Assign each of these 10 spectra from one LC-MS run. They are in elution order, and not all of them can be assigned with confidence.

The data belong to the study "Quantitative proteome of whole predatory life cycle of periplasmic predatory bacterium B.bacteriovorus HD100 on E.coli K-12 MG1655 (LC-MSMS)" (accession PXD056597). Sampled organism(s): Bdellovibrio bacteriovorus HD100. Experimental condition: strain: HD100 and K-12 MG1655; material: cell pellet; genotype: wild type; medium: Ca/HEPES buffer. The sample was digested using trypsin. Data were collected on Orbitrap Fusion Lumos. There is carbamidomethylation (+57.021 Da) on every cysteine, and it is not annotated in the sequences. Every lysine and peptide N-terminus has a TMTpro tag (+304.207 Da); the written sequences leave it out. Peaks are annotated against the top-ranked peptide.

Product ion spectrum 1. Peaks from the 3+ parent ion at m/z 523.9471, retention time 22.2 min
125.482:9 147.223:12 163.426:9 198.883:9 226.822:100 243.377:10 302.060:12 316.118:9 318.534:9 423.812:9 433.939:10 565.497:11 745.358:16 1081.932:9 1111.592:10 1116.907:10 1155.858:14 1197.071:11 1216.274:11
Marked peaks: no assignments
Interpretation: not identified

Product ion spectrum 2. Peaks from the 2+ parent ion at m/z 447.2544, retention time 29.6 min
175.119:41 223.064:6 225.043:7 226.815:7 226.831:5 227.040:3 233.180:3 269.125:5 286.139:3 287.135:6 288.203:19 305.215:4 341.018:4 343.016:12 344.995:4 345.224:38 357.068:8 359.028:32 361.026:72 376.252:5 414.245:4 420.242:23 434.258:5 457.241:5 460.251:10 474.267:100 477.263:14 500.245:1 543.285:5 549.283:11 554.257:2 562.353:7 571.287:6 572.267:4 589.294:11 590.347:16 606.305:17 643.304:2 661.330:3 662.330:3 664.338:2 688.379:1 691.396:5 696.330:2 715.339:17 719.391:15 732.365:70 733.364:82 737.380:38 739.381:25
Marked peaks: no assignments
Interpretation: none found

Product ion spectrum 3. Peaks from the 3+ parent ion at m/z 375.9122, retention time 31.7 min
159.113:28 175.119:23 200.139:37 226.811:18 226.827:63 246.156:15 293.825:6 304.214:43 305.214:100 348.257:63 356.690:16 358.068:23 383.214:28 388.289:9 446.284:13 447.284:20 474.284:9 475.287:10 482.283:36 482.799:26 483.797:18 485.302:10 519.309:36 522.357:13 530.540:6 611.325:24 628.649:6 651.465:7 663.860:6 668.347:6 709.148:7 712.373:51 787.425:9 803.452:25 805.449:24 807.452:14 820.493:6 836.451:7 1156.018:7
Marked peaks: no assignments
Interpretation: unassigned

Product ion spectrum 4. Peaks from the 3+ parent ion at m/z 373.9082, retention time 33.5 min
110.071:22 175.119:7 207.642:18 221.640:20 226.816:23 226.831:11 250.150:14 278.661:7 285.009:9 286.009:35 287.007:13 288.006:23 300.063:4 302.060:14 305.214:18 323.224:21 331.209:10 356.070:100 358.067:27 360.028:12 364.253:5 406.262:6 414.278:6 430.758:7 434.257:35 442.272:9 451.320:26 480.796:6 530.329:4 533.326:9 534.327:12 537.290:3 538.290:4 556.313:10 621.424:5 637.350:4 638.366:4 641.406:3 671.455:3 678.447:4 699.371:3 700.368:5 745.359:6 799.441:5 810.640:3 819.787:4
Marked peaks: no assignments
Interpretation: unidentified

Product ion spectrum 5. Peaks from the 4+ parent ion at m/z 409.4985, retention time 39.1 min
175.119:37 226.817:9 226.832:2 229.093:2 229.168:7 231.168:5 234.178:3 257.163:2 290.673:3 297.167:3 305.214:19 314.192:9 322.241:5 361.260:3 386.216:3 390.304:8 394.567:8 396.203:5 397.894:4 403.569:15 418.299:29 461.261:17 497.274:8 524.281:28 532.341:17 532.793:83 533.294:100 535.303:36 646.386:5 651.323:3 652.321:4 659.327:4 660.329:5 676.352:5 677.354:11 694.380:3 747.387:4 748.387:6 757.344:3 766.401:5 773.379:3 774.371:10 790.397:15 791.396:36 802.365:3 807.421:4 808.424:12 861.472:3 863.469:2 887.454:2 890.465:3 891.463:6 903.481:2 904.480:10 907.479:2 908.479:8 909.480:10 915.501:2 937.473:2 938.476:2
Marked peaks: no assignments
Interpretation: no peptide assigned

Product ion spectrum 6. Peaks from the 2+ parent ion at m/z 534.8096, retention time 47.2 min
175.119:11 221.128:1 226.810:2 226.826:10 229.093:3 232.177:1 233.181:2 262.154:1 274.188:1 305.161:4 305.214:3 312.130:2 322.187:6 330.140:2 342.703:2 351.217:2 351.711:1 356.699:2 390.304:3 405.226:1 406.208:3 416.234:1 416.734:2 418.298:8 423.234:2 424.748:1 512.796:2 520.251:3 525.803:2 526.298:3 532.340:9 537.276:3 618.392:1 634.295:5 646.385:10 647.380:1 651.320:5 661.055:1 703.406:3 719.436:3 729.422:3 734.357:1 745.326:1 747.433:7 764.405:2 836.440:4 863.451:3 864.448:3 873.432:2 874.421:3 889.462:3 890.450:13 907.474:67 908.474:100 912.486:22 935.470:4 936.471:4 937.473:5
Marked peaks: no assignments
Interpretation: none found

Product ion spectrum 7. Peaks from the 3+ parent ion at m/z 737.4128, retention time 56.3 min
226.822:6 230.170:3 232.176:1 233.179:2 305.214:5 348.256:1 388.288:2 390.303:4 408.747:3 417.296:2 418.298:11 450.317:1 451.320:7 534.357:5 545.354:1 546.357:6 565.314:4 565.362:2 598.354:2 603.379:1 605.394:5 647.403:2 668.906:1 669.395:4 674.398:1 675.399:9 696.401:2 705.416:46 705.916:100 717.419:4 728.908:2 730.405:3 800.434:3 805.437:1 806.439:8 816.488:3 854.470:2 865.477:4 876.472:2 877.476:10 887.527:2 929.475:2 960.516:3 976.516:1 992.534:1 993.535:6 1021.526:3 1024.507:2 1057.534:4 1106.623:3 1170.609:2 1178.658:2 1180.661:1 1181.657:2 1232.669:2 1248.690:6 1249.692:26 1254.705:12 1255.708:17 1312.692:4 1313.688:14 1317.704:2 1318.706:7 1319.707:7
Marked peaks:
451.320	y1
565.362	y2
603.379	b3
717.419	b4
816.488	b5
877.476	y5-H2O
348.256	a1
305.214	intact tag
Interpretation: ANLNVDVATINTDNK
Probability correct: 0.75
Probable second peptide in the scan: LQEMAM[Oxidation]K (2+, m/z 737.92): b2 546.357, y2 598.354, y3 669.395, b3 675.399, y4 800.434, b4 806.439, y5 929.475, b6 1024.507, y6 1057.534

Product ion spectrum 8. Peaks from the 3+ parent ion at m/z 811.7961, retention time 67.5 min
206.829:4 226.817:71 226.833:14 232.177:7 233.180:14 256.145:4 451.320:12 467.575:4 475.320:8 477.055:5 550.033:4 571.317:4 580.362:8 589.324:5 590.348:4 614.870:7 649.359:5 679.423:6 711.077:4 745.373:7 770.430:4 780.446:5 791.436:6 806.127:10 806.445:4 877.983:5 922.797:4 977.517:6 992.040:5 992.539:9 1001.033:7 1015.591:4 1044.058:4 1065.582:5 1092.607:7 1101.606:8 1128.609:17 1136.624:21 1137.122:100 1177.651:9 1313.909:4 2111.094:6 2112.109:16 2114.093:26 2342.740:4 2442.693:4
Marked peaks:
451.320	y1
580.362	y2
679.423	y3
1177.651	y7
589.324	y7^2
475.320	b2
770.430	b11^2
877.983	b13^2
992.040	b15^2
806.127	precursor-NH3^3
992.539	b15^2 iso1
Interpretation: GLENSVRPVPWSQVEK
Probability correct: 0.90

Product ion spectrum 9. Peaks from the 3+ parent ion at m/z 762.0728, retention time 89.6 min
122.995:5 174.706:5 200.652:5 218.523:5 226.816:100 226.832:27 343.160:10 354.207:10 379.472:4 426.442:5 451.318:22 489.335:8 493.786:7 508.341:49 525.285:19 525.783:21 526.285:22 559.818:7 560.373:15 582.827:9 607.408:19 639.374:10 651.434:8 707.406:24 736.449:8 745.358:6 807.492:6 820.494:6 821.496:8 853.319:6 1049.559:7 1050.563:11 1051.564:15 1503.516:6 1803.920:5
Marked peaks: no assignments
Interpretation: none found
Several fragments fit a peptide of similar m/z: AIAM[Oxidation]INDIIAEAEVGK (3+, m/z 761.44): y1 451.318, b2 489.335, y2 508.341, b3 560.373, y3 607.408, b4 707.406, y4 736.449, y5 807.492, b5 820.494, b7 1049.559

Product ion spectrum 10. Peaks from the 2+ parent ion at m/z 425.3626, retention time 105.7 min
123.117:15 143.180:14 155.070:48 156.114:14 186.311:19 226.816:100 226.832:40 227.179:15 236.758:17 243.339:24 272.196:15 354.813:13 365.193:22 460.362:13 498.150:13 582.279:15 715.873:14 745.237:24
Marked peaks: no assignments
Interpretation: unassigned